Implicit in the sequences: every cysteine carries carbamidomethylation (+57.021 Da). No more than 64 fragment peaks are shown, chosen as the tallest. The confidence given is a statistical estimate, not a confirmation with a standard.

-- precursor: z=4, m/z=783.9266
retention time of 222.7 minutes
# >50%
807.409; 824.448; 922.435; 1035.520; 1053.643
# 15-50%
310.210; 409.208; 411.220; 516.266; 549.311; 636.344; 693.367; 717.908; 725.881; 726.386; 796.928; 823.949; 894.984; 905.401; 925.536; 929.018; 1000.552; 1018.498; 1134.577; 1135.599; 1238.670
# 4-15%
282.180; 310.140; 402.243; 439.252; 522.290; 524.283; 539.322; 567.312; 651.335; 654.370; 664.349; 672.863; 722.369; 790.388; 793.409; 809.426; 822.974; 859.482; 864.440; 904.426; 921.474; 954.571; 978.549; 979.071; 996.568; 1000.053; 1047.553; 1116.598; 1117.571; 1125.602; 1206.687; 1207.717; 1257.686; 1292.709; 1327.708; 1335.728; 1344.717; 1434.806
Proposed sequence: AAPDPVLEAGPVAHGPLPVPLVLDNGSFQVR
Reliability: 90%
Modifications: none
Precursor error: +0.2 ppm
Bond coverage: 14 of 30
Taxon: Homo sapiens
Precursor neutral mass: 3131.677 Da
Residues whose order the peaks leave open: A1-E8, P11-V12, A13-L17, P18-V19, P20-L21, Q29-R31
Peak identities:
310.140,int PDP
310.210,int PVL
402.243,y3
409.208,int PDPV
439.252,int PVLE
522.290,int PDPVL
549.311,y4
567.312,int PVLEAG
636.344,y5
651.335,int PDPVLE
664.349,y12-NH3²⁺
672.863,y12²⁺
693.367,y6
790.388,y7-NH3
793.409,b8
796.928,b17²⁺
807.409,y7
864.440,b9
894.984,b19²⁺
904.426,y8-H2O
905.401,y8-NH3
921.474,b10
922.435,y8
1000.053,b21²⁺
1000.552,b21²⁺ iso1
1018.498,y9-NH3
1035.520,y9
1116.598,y10-H2O
1117.571,b12
1134.577,y10
1292.709,b27²⁺
1327.708,y12-NH3
1344.717,y12

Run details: Sample from Homo sapiens. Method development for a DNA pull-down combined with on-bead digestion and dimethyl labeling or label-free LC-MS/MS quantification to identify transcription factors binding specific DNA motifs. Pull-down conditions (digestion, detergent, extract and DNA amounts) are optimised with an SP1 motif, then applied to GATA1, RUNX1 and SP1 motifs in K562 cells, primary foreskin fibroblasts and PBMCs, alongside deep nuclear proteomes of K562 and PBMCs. Experimental condition: strain: K562; treatment: none (nuclear proteome); extract: nuclear extract, FASP digest; method: label-free, SAX fractionation; fraction: SAX pH 6. The proteins underwent trypsin digestion. Acquired with HCD fragmentation.